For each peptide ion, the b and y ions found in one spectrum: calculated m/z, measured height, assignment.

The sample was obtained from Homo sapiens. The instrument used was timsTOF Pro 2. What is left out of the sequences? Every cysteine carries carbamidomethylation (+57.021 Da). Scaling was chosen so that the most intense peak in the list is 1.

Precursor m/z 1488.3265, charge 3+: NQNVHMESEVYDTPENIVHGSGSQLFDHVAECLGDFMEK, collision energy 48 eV
593.279 = 0.421 = b5
726.313 = 0.570 = y6
775.834 = 0.074 = y13++
839.397 = 1.000 = y7
940.394 = 0.488 = b8
1182.523 = 0.479 = y21++
1191.027 = 0.479 = b21++
1648.237 = 0.471 = y29++

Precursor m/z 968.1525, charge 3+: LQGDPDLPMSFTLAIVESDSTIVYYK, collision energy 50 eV
437.239 = 0.883 = y7++
511.251 = 0.780 = b5
708.866 = 1.000 = y12++
744.385 = 0.780 = y13++
1204.573 = 0.370 = y10
1303.642 = 0.767 = y11
1416.726 = 0.604 = y12
1487.763 = 0.344 = y13

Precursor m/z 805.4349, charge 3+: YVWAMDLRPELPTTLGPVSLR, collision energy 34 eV
375.235 = 0.638 = y3
449.218 = 0.045 = b3
520.255 = 0.558 = b4
520.809 = 0.492 = y10++
571.356 = 0.231 = y5
628.378 = 0.482 = y6
736.374 = 0.498 = b12++
741.462 = 0.452 = y7
824.991 = 0.422 = y15++
983.543 = 0.477 = y18++
1040.610 = 1.000 = y10
1076.583 = 0.377 = y19++

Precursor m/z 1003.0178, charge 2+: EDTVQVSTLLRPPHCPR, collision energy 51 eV
432.202 = 0.791 = y3
445.193 = 0.927 = b4
569.261 = 0.879 = y4
763.367 = 1.000 = y6
1242.669 = 0.387 = b11

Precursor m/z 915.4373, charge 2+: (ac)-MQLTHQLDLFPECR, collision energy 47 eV
302.117 = 0.367 = b2
335.150 = 0.600 = y2
415.201 = 0.422 = b3
464.192 = 0.317 = y3
516.249 = 0.544 = b4
561.245 = 0.494 = y4
653.308 = 1.000 = b5
781.366 = 0.433 = b6
821.397 = 0.672 = y6
936.424 = 0.267 = y7
1009.477 = 0.289 = b8
1049.508 = 0.333 = y8
1177.567 = 0.378 = y9
1269.630 = 0.061 = b10
1314.626 = 0.194 = y10
1415.674 = 0.978 = y11

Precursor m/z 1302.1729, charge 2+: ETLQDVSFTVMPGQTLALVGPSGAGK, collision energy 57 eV
573.299 = 0.919 = y7
672.367 = 0.432 = y8
686.336 = 1.000 = b6
773.368 = 0.689 = b7
785.452 = 0.061 = y9
856.489 = 0.385 = y10
969.573 = 0.426 = y11
1120.552 = 0.561 = b10
1251.593 = 0.561 = b11
1352.753 = 0.480 = y15
1483.794 = 0.068 = y16

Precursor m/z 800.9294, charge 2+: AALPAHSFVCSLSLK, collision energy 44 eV
347.229 = 0.900 = y3
460.313 = 0.404 = y4
547.345 = 0.553 = y5
561.314 = 0.603 = b6
707.376 = 0.739 = y6
795.415 = 0.391 = b8
806.444 = 0.509 = y7
894.483 = 0.298 = b9
953.512 = 1.000 = y8
1040.544 = 0.808 = y9
1054.514 = 0.410 = b10
1141.546 = 0.360 = b11
1177.603 = 0.329 = y10
1248.641 = 0.267 = y11
1345.693 = 0.541 = y12

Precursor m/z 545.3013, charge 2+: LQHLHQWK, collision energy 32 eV
333.192 = 0.339 = y2
379.209 = 1.000 = b3
461.251 = 0.344 = y3
492.293 = 0.336 = b4
598.310 = 0.495 = y4
629.352 = 0.238 = b5
711.394 = 0.354 = y5
757.410 = 0.246 = b6
848.453 = 0.193 = y6
943.490 = 0.328 = b7

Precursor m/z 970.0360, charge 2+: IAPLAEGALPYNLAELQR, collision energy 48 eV
282.181 = 0.564 = b3
303.178 = 0.376 = y2
395.265 = 1.000 = b4
466.302 = 0.733 = b5
545.304 = 0.173 = y4
595.345 = 0.158 = b6
616.341 = 0.396 = y5
652.366 = 0.604 = b7
723.404 = 0.163 = b8
729.425 = 0.549 = y6
836.488 = 0.426 = b9
1103.584 = 0.658 = y9
1216.668 = 0.589 = y10
1344.727 = 0.252 = y12
1657.891 = 0.272 = y15

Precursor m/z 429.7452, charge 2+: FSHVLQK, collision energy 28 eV
372.167 = 1.000 = b3
388.255 = 0.941 = y3
471.235 = 0.356 = b4
487.324 = 0.724 = y4
584.319 = 0.415 = b5
624.383 = 0.495 = y5
711.415 = 0.404 = y6
712.378 = 0.266 = b6

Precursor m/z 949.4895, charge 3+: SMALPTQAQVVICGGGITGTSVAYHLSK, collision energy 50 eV
290.117 = 0.906 = b3
347.229 = 0.870 = y3
500.254 = 0.507 = b5
647.351 = 0.551 = y5
724.381 = 0.638 = y15++
904.489 = 1.000 = y8
1126.593 = 0.348 = b11
1163.605 = 0.833 = y11

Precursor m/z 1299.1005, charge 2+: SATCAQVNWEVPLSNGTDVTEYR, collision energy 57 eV
491.192 = 0.443 = b5
619.250 = 0.371 = b6
667.341 = 0.219 = y5
718.319 = 0.586 = b7
782.368 = 0.367 = y6
883.416 = 0.271 = y7
940.437 = 0.424 = y8
1018.441 = 0.205 = b9
1141.512 = 0.243 = y10
1246.552 = 0.329 = b11
1351.649 = 1.000 = y12
1456.689 = 0.291 = b13

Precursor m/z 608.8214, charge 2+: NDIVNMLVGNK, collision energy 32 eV
230.077 = 0.291 = b2
261.156 = 0.103 = y2
318.177 = 0.327 = y3
343.161 = 0.385 = b3
417.246 = 0.382 = y4
442.230 = 0.220 = b4
530.330 = 0.317 = y5
556.273 = 0.179 = b5
661.370 = 0.373 = y6
687.313 = 0.012 = b6
775.413 = 1.000 = y7
874.482 = 0.728 = y8
987.566 = 0.161 = y9
1070.530 = 0.081 = b10
1102.593 = 0.085 = y10

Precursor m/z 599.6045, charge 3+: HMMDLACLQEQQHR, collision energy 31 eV
413.202 = 0.668 = y6++
440.236 = 0.569 = y3
515.174 = 1.000 = b4
568.295 = 0.547 = y4
628.258 = 0.475 = b5
699.295 = 0.613 = b6
699.333 = 0.569 = y11++
825.396 = 0.542 = y6
859.326 = 0.370 = b7
938.480 = 0.591 = y7
972.410 = 0.403 = b8
1169.548 = 0.542 = y9
1229.511 = 0.050 = b10